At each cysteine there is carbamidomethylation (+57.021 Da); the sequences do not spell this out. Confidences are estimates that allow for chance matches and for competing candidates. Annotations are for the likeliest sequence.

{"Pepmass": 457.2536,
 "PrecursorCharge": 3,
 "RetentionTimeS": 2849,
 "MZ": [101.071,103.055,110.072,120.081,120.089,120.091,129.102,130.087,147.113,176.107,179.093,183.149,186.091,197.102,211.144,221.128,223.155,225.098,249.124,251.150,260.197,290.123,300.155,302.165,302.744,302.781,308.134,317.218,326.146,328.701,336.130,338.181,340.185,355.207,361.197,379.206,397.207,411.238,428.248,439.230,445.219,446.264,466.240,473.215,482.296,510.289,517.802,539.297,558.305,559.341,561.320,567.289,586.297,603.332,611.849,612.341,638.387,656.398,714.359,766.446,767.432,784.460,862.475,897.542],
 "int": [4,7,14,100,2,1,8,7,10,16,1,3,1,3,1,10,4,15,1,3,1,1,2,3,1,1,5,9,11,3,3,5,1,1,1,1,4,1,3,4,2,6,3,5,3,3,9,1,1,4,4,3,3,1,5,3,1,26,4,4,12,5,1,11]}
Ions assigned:
y1 +K	147.113
y2 +L	260.197
y3 +G	317.218
y4 +E	446.264
y5 +L	559.341
y6 +P	656.398
y6²⁺	328.701
y7 +Q	784.460
y8 +I	897.542
y9²⁺ +H	517.802
y10²⁺ +S	561.320
y11²⁺ +T	611.849
b2 +FT	249.124
b4 +SH	473.215
b5 +I	586.297
b6 +Q	714.359
y1-H2O	129.102
y1-NH3	130.087
y4-H2O	428.248
y6-H2O	638.387
y7-H2O	766.446
y7-NH3	767.432
y11-NH3²⁺	603.332
b7-H2O²⁺	397.207
a2	221.128
a4	445.219
a5	558.305
internal PL-CO	183.149
internal SH-CO	197.102
internal PL	211.144
internal HI-CO	223.155
internal SH	225.098
internal HI	251.150
internal LEG	300.155
internal TSH-H2O	308.134
internal TSH	326.146
internal SHI	338.181
internal PLE	340.185
internal TSHI	439.230
internal SHIQ	466.240
internal PLEGL	510.289
imm(Q)	101.071
imm(H)	110.072
imm(F)	120.081
Sequences that fit:
#1 FTSHIQPLEGLK 99%
Modifications: none; Calculated mass: 1368.7402 Da; Backbone bonds with an ion: 11 of 11; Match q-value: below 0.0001; Species: Drosophila melanogaster

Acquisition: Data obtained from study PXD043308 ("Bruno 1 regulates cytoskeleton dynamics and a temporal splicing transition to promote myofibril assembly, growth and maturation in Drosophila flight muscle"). The biological source of the sample is Drosophila melanogaster. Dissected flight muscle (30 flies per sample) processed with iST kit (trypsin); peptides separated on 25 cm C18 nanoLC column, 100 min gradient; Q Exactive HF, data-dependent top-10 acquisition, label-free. Digest: trypsin. The fragmentation method was HCD, and the measurements were made on Q Exactive HF.